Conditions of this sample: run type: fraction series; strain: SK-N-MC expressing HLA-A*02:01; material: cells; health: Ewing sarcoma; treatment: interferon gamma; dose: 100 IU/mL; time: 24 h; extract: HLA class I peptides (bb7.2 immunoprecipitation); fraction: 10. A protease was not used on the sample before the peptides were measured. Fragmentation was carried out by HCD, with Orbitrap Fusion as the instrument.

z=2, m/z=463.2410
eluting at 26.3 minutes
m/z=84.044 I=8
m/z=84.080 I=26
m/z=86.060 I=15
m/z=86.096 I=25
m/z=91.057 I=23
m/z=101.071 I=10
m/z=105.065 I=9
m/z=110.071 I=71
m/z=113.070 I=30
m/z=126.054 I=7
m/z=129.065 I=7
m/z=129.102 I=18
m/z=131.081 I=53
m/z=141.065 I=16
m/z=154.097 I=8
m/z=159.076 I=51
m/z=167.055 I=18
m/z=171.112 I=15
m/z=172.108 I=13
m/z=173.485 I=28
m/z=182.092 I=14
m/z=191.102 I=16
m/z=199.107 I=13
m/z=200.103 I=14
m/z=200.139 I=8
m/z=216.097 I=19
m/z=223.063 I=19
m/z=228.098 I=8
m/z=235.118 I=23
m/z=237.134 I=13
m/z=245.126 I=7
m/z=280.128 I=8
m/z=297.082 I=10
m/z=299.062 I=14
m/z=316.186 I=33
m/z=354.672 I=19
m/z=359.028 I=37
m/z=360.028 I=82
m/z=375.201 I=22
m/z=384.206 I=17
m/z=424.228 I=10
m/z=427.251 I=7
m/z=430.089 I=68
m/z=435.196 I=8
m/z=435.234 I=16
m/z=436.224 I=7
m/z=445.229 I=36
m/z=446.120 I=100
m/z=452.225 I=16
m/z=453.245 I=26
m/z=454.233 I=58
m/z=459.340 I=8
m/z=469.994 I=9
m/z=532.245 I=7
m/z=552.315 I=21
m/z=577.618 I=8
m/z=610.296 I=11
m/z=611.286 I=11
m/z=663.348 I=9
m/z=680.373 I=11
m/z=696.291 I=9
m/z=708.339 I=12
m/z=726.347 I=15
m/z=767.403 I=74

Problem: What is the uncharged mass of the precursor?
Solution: 924.467 Da, obtained as 2 × (m/z − 1.00728).

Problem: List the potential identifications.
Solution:
1) GTSQVHPTV: 0.99

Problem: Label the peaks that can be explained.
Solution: 316.186 = y3 | 453.245 = y4 | 552.315 = y5 | 680.373 = y6 | 767.403 = y7 | 384.206 = y7++ | 159.076 = b2 | 610.296 = b6 | 435.234 = y4-H2O | 663.348 = y6-NH3 | 375.201 = y7-H2O++ | 141.065 = b2-H2O | 228.098 = b3-H2O | 131.081 = a2 | 454.233 = parent-H2O++ | 452.225 = internal SQVH | 84.044 = imm. Q-NH3 | 101.071 = imm. Q | 110.071 = imm. H

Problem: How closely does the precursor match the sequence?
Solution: Taking 463.2405 as the calculated m/z, the error equals +1.0 ppm.